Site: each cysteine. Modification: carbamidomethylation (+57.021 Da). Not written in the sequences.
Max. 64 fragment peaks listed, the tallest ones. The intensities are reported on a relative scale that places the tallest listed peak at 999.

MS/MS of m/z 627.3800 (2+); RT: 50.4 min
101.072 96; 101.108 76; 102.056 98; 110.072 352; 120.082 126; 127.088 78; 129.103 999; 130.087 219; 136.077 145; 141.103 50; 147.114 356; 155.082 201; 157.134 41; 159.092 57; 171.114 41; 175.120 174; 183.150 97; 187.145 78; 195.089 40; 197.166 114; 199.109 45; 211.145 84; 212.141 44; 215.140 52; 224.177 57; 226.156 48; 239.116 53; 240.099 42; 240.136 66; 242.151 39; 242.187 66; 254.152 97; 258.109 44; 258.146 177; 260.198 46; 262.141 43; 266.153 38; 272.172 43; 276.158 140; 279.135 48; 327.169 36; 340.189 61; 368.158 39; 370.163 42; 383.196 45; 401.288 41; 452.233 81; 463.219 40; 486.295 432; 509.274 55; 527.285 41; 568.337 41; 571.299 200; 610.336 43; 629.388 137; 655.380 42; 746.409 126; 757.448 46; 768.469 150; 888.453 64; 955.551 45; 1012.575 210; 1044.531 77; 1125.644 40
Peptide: KIGPTASIPIEK
Posterior probability: 99%
Modifications: none
Theoretical neutral mass: 1252.7391 Da
Precursor mass error: +5.1 ppm
Cleavages seen: 8 of 11
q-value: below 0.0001
Source protein: Glucosidase II subunit alpha (ROT2, Q5A4X3)
Protein positions: 820-831
Species: Candida albicans
Measured neutral mass: 1252.745 Da
Residues whose order the peaks leave open: P4-T5, A6-S7, P9-I10
Marked peaks: y1 +K at 147.114; y2 +E at 276.158; y4 +PI at 486.295; y7 +ASI at 757.448; y9 +PT at 955.551; y10 +G at 1012.575; y11 +I at 1125.644; b2 +KI at 242.187; b7 at 655.380; b8 +I at 768.469; y1-H2O at 129.103; y1-NH3 at 130.087; y2-H2O at 258.146; b2-H2O at 224.177; a1 at 101.108; int. GPTA at 327.169; int. PIE at 340.189; immonium E at 102.056

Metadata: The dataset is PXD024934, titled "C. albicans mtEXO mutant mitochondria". Taxon: Candida albicans. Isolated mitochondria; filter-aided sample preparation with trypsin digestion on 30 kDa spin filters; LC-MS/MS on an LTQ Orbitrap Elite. Experimental condition: material: isolated mitochondria; extract: FASP trypsin digest. Digested with trypsin. The measurements used LTQ Orbitrap Elite as the mass spectrometer and HCD for fragmentation.